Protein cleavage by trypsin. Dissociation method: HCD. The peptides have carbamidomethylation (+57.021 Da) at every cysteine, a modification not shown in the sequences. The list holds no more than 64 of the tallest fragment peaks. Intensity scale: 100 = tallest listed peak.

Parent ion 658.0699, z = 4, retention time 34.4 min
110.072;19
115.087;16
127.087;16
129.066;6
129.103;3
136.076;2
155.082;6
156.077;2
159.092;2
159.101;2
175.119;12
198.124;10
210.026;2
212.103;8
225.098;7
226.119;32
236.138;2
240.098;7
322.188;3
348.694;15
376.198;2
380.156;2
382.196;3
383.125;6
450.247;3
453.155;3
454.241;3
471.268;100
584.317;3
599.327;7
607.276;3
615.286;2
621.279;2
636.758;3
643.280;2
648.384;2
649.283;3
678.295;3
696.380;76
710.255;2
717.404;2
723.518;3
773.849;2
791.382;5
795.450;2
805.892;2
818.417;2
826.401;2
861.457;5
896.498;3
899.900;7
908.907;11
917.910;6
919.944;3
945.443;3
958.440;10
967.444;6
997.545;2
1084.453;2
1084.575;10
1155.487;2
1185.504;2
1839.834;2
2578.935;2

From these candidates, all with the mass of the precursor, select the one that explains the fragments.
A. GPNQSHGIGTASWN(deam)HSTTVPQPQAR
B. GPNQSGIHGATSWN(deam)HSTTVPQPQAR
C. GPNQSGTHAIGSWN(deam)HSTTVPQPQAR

Choose A, GPNQSHGIGTASWN(deam)HSTTVPQPQAR. The number of matched b and y ions is 17 for A, 15 for B and 13 for C.

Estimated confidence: 99%
Peak identities:
| m/z | ion |
|---|---|
| 110.072 | imm(H) |
| 127.087 | a2 |
| 155.082 | b2 |
| 159.092 | imm(W) |
| 175.119 | y1 |
| 198.124 | internal PQ-CO |
| 212.103 | internal PN |
| 225.098 | internal SH |
| 226.119 | internal PQ |
| 236.138 | y4²⁺ |
| 348.694 | y6²⁺ |
| 380.156 | b4-NH3 |
| 454.241 | y4-NH3 |
| 471.268 | y4 |
| 599.327 | y5 |
| 621.279 | b6 |
| 678.295 | b7 |
| 696.380 | y6 |
| 791.382 | b8 |
| 795.450 | y7 |
| 896.498 | y8 |
| 908.907 | b18-H2O²⁺ |
| 917.910 | b18²⁺ |
| 919.944 | y17²⁺ |
| 958.440 | b19-H2O²⁺ |
| 967.444 | b19²⁺ |
| 997.545 | y9 |
| 1084.575 | y10 |